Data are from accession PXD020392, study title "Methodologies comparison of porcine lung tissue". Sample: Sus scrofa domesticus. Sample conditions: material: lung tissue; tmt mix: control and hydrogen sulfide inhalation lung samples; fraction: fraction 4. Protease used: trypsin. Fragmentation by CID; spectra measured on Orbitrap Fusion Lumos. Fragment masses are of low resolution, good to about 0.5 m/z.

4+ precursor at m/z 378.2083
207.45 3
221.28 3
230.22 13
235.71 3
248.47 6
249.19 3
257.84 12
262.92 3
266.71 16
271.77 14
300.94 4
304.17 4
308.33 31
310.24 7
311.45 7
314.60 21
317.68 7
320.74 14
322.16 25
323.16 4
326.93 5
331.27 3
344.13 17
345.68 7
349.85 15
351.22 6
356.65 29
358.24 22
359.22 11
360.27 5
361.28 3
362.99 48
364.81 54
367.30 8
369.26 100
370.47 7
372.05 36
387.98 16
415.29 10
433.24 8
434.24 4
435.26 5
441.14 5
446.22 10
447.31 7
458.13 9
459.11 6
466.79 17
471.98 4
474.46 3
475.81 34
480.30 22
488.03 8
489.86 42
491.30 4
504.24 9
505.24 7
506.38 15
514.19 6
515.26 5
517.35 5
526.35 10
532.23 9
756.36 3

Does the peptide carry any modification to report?
Yes. Reportable: a TMT 6/10/11-plex tag on the N-terminus.

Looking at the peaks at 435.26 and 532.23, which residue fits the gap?
Subtraction gives 96.97, which matches the residue mass of proline (P) (97.05).

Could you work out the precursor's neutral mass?
1508.804 Da, where the mass equals 4 times (m/z − 1.00728).

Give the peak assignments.
266.71: y4++
310.24: y5++
322.16: y2
358.24: b1
435.26: y3
446.22: b6++ or b10+++
475.81: y8++
489.86: b7++
526.35: y9++
532.23: y4
756.36: y6

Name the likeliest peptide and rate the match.
(+229.16)-QTTGHHSPLFR, confident, 99%

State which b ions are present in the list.
b1 and b7.

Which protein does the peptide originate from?
Chitinase-3-like protein 1 (CHI3L1, Q29411), residues 214 to 224 (other genes whose proteins hold it: 8).

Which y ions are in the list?
y2, y3, y4, y5, y6, y8 and y9.